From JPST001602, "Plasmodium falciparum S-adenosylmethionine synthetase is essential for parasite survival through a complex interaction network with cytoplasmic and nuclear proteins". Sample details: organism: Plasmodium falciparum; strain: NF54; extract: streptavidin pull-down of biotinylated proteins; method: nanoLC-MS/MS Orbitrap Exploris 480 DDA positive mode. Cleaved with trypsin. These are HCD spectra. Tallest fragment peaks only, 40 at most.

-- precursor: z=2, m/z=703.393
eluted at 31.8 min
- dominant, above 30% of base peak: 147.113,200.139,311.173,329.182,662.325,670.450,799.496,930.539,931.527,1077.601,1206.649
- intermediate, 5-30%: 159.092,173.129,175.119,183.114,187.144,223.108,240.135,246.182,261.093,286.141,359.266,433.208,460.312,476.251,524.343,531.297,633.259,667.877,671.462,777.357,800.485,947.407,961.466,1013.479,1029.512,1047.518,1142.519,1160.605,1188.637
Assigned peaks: 147.11 y1; 246.18 y2; 359.27 y3; 460.31 y4; 670.45 y6; 799.50 y7; 930.54 y8; 1077.60 y9; 1206.65 y10; 667.88 y11++; 200.14 b2; 329.18 b3; 476.25 b4; 1047.52 b9; 1160.61 b10; 1188.64 y10-H2O; 183.11 b2-NH3; 311.17 b3-H2O; 1029.51 b9-H2O; 261.09 ME internal; 524.34 PLTLV internal
Putative peptide: AKEFMEPLTLVK - 0.99
Calculated monoisotopic mass: 1404.7687 Da
Explained intensity: 67%
Cleavages seen: 10 of 11
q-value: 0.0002
Stretches of unproven order: P7-L8